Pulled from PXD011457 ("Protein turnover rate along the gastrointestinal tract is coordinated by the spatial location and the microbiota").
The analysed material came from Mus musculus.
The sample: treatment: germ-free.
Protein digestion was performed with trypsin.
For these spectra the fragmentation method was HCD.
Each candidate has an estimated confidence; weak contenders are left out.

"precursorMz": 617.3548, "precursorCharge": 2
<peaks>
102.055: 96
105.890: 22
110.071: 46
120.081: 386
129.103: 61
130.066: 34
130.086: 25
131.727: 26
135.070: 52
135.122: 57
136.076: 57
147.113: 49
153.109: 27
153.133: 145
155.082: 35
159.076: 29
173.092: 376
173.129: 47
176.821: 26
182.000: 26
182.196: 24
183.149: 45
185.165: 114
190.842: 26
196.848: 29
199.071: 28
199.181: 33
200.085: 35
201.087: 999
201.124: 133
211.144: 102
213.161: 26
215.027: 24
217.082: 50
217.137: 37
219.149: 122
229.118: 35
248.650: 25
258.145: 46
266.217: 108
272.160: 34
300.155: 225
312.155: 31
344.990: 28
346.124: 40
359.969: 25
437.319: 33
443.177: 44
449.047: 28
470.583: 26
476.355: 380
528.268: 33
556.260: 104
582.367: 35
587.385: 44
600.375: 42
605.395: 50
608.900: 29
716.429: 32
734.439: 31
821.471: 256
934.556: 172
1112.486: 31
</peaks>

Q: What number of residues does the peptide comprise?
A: It contains 11 residues.

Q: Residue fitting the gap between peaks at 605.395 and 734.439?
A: For a gap of 129.044, the match is glutamate (E), with residue mass 129.043.

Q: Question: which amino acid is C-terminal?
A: Lysine, symbol K.

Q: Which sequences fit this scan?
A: {"AEVLSEEPILK[Label:13C(6)]": "high"}

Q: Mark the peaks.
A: 102.055 Imm-E; 135.122 y1-H2O; 153.133 y1; 173.092 a2; 173.129 int. LS-CO; 183.149 int. PI-CO; 185.165 int. VL-CO; 199.071 int. SE-H2O; 201.087 b2; 201.124 int. LS; 211.144 int. PI; 213.161 int. VL; 217.082 int. SE; 229.118 int. EV; 266.217 y2; 272.160 a3; 300.155 b3; 346.124 int. SEE; 443.177 int. SEEP; 476.355 y4; 587.385 y5-H2O; 605.395 y5; 716.429 y6-H2O; 734.439 y6; 821.471 y7; 934.556 y8

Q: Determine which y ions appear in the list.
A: y1, y2, y4, y5, y6, y7 and y8.

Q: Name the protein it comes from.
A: eIF5-mimic protein 2 (Bzw1, Q9CQC6), residues 369 to 379.